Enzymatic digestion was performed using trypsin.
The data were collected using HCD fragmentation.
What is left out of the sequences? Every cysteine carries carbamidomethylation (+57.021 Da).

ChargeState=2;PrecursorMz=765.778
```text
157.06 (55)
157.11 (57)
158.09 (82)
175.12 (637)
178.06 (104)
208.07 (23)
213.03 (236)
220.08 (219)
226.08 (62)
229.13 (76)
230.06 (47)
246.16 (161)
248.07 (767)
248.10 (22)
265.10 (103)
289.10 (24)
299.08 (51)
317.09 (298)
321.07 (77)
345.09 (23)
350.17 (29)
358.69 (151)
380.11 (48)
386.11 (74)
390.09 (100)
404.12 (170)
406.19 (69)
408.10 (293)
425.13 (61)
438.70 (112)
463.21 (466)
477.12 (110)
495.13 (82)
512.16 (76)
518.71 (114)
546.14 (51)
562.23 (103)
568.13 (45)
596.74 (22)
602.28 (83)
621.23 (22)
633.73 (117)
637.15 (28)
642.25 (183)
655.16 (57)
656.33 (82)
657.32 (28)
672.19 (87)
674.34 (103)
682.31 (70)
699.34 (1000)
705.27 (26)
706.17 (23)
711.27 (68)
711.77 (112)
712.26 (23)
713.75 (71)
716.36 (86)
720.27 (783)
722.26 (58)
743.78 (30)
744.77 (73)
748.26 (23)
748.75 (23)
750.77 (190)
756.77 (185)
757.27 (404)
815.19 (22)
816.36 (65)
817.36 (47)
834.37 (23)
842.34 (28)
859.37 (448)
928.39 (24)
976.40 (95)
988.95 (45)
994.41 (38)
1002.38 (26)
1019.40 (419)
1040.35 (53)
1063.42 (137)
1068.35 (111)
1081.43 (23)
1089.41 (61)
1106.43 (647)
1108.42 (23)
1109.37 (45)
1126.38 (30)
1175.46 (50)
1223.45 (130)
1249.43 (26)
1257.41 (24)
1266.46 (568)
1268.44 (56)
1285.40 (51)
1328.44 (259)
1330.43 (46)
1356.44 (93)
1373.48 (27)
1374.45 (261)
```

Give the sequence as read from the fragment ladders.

The uncharged mass of the precursor at m/z 765.778 (2+) is 1529.541 Da.

y series | from C-terminus | start H2O + H+ (19.018):
y1 175.12: +156.10 = R
y2 246.16: +71.04 = A
y3 406.19: +160.03 = C(+57.02)
y4 463.21: +57.02 = G
y6 716.36: +253.15 = possibly P + R
Remainder from the last y ion to MH+: 814.19 = an unread stretch

b series, reading in from the N-terminus, initial value a proton (1.007):
b2 248.07: +247.06 = possibly C(+57.02) + S
b3 408.10: +160.03 = C(+57.02)
b4 495.13: +87.03 = S
b5 655.16: +160.03 = C(+57.02)
b6 815.19: +160.03 = C(+57.02)
b8 1068.35: +253.16 = possibly P + R
b10 1285.40: +217.05 = possibly C(+57.02) + G
b11 1356.44: +71.04 = A
End of the b ladder to MH+ - H2O: 156.10 = R

These steps get as far as {247.06}CSCC{253.16}GCAR, leaving the gaps open.

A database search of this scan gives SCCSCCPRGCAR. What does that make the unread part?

247.06 Da is SC[+57.0215], whose residues add up to 247.063.
253.16 Da is PR, whose residues add up to 253.154.
Its calculated mass is 1529.541 Da, and the precursor gives 1529.541.

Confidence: almost certain, 99%
Annotated peaks:
y1-H2O: 157.11
y1-NH3: 158.09
y1: 175.12
a2: 220.08
y2-NH3: 229.13
b2-H2O: 230.06
y2: 246.16
b2: 248.07
int GCA: 289.10
int CC: 321.07
y6-NH3²⁺: 350.17
y6²⁺: 358.69
a3: 380.11
b3-H2O: 390.09
y3: 406.19
b3: 408.10
y7²⁺: 438.70
y4: 463.21
b4-H2O: 477.12
b4: 495.13
y8²⁺: 518.71
y9²⁺: 562.23
int CCSC: 568.13
y5-NH3: 602.28
y10-NH3²⁺: 633.73
b5-H2O: 637.15
y10²⁺: 642.25
b5: 655.16
y6-NH3: 699.34
y11-NH3²⁺: 713.75
y6: 716.36
y11²⁺: 722.26
p-H2O²⁺: 756.77
p-NH3²⁺: 757.27
b6: 815.19
y7-NH3: 859.37
y8-NH3: 1019.40
a8: 1040.35
b8: 1068.35
y9-NH3: 1106.43
a10: 1257.41
y10-NH3: 1266.46
b10: 1285.40
a11: 1328.44
b11: 1356.44